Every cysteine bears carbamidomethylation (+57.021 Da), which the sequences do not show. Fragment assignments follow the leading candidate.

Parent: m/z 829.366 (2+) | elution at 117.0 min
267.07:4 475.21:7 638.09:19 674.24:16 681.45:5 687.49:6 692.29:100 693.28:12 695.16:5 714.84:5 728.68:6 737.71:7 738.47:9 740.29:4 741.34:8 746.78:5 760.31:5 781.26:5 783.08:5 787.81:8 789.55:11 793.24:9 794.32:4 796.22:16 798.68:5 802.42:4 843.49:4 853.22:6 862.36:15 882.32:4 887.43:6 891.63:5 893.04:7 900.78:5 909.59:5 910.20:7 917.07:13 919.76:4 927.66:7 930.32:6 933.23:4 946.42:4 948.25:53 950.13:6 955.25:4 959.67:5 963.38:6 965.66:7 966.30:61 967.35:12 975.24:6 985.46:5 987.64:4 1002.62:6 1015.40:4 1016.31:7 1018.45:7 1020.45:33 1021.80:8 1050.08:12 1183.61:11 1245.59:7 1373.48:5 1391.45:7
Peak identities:
267.07	y2
475.21	b4
638.09	b5
674.24	y6-H2O
692.29	y6
693.28	y6 iso1
695.16	b6
796.22	b7
853.22	b8
862.36	y8
946.42	y9-NH3
948.25	b9-H2O
963.38	y9
966.30	b9
967.35	b9 iso1
1020.45	y10
1183.61	y11
1245.59	b12-H2O
1373.48	b13-H2O
1391.45	b13
Sequence: DDEDYGTGLPSIQTF
Posterior probability: 0.99
Other contenders: none
PTMs: none
Chemical formula: C72H104N16O29
Calculated mass: 1656.7155 Da
Cleavages seen: 7 of 14
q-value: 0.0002
Source protein: Eukaryotic translation initiation factor 3 subunit G (tif35, P78795)
Species: Schizosaccharomyces pombe
Precursor neutral mass: 1656.717 Da

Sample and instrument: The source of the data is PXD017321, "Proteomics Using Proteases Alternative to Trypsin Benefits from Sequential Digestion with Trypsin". The sample was obtained from Schizosaccharomyces pombe OY26. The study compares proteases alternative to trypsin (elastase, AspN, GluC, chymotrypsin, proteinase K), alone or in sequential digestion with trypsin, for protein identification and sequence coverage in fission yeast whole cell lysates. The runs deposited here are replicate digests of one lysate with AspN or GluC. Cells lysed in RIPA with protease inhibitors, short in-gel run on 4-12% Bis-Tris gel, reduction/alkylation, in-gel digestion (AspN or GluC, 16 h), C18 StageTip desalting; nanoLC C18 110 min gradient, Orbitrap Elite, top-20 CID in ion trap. Sample details: strain: oy26; material: whole cell lysate; extract: in-gel digest with AspN. For digestion, Asp-N was used. Mass spectrometer: LTQ Orbitrap Elite. Fragmentation method: CID. Fragments were measured at unit resolution, so match them within 0.5 m/z.